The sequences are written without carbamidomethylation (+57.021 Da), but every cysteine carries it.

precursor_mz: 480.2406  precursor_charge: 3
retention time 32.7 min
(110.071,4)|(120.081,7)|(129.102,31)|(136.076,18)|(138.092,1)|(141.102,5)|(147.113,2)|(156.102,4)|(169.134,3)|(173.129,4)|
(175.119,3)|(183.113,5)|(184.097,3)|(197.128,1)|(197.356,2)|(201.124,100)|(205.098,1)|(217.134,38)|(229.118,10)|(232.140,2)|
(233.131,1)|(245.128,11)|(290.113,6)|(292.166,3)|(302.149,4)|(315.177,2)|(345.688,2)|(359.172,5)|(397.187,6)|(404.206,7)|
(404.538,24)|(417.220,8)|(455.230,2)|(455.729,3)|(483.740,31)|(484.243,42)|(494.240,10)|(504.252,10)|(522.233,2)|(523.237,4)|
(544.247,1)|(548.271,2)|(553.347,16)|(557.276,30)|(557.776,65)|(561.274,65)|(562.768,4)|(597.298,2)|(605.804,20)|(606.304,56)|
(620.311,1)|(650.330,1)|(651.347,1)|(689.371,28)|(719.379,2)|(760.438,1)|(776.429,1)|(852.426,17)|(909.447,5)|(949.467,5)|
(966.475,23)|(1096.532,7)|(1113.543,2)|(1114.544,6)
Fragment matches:
m/z 120.08: imm(F)
m/z 136.08: imm(Y)
m/z 175.12: y1
m/z 201.12: a2
m/z 205.10: internal-FG
m/z 217.13: internal-PF-CO
m/z 229.12: b2
m/z 232.14: y2
m/z 245.13: internal-PF
m/z 292.17: internal-YK
m/z 302.15: internal-PFG
m/z 359.17: internal-PFGG
m/z 404.21: y12+++
m/z 417.22: y4
m/z 455.23: y9++
m/z 483.74: y10++
m/z 504.25: y5
m/z 522.23: internal-PFGGY
m/z 544.25: y6-NH3
m/z 548.27: y11-H2O++
m/z 557.28: y11++
m/z 561.27: y6
m/z 605.80: y12++
m/z 650.33: internal-PFGGYK
m/z 689.37: y7
m/z 852.43: y8
m/z 909.45: y9
m/z 966.48: y10
m/z 1113.54: y11
Peptide: DLPFGGYKGSGQGR, 99%
Mods: none
Chemical formula: C63H95N19O20
Monoisotopic mass: 1437.7001 Da
Error: -0.1 ppm
Share of listed intensity explained: 58%
Organism: Sordaria macrospora
Neutral mass: 1437.700 Da
Residues whose order the peaks leave open: D1-L2, G11-Q12

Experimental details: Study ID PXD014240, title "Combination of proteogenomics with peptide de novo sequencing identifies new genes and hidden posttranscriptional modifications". This one is from Sordaria macrospora. Sample details: strain: R19027 (wild type); genotype: wild type; genome: PRJNA391581; material: mycelium; time: 7 days; medium: BMM liquid medium; method: trypsin digestion, pH 8. Digestion was done with trypsin.